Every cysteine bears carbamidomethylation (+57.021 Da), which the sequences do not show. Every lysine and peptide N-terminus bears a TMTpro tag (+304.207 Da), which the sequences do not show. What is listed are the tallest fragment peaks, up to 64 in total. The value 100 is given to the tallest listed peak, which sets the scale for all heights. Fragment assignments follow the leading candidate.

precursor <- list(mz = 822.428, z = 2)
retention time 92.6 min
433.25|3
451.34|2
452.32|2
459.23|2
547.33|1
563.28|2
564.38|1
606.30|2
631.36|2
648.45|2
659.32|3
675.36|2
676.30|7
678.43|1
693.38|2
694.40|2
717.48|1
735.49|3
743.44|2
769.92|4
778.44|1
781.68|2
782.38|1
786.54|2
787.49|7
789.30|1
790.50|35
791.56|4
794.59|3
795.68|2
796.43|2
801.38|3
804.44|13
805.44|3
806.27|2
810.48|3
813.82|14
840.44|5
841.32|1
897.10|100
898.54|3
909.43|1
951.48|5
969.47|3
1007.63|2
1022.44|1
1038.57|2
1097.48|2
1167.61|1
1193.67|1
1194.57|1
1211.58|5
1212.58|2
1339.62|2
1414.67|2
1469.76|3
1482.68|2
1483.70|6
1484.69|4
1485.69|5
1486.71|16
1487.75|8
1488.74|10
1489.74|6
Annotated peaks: 459.23: y4 | 693.38: y6 | 840.44: y7 | 969.47: y8 | 1097.48: y9 | 1211.58: y10 | 433.25: b1 | 804.44: b4 | 1038.57: b6 | 1469.76: b10 | 676.30: y6-NH3 | 787.49: b4-NH3 | 805.44: b4 isotope | 841.32: y7 isotope | 1212.58: y10 isotope
Peptide: QNQEFSFGNLR
Posterior probability: 99%
PTMs: only the fixed ones
Chemical formula: C66[13C]7H111N19[15N]2O22
Calculated monoisotopic mass: 1642.8388 Da
Share of listed intensity explained: 17%
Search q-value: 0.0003
Taxon: Homo sapiens
Observed mass: 1642.841 Da

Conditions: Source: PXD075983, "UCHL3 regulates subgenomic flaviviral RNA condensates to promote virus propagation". Taxon: Homo sapiens. Recorded for this sample: strain: HEK293; material: streptavidin pulldown of cell lysate; extract: biotinylated proteins (BASU proximity labelling, streptavidin enrichment); mixed conditions: ZIKV sfRNA-BoxB or control RNA motif, Zika virus or mock infection. Proteolysis: trypsin. Fragmentation: CID; instrument: Q Exactive HF. The fragment scans are low resolution (about ±0.5 m/z).